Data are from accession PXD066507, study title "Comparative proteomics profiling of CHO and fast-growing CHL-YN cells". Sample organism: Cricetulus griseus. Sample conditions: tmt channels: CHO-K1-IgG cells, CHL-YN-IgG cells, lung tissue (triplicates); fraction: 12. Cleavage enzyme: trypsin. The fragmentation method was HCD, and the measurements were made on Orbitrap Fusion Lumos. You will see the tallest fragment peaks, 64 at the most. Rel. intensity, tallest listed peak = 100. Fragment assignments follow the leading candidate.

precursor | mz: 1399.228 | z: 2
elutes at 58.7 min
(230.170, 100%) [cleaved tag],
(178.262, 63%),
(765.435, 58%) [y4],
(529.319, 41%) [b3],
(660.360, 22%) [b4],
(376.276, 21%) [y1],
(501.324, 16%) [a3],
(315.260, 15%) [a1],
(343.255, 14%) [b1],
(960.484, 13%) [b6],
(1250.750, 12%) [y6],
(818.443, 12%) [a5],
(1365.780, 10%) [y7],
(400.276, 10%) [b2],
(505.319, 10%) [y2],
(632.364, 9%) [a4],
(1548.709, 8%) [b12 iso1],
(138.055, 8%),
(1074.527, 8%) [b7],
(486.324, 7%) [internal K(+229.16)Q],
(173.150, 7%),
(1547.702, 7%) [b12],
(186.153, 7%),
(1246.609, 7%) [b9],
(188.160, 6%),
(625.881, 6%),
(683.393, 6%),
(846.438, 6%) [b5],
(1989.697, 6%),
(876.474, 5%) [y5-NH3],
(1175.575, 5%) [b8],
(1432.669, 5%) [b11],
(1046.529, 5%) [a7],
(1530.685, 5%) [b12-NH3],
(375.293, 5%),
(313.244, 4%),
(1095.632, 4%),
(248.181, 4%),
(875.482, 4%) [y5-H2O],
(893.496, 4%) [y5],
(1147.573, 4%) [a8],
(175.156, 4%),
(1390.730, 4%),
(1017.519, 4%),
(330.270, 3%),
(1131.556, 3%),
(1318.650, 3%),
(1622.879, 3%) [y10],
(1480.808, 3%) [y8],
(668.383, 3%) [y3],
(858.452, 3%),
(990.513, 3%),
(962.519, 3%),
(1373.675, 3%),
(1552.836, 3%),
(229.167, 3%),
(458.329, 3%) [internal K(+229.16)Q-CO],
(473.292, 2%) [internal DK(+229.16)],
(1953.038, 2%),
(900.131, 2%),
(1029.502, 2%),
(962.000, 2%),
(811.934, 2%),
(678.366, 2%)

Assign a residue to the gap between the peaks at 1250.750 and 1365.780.
The interval measures 115.030 and matches aspartate (D), residue mass 115.027.

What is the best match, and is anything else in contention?
(+229.16)-LGEMWNNTAADDK(+229.16)QPYEK(+229.16) [confident, 99%]

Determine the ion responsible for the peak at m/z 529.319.
The annotation at m/z 529.319 is b3, which stands for the first 3 residues (LGE), charge 1+.

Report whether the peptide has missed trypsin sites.
Cleavage did not occur after K13; the total is 1.

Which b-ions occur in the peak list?
b1, b2, b3, b4, b5, b6, b7, b8, b9, b11 and b12.

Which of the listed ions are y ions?
y1, y2, y3, y4, y5, y6, y7, y8 and y10.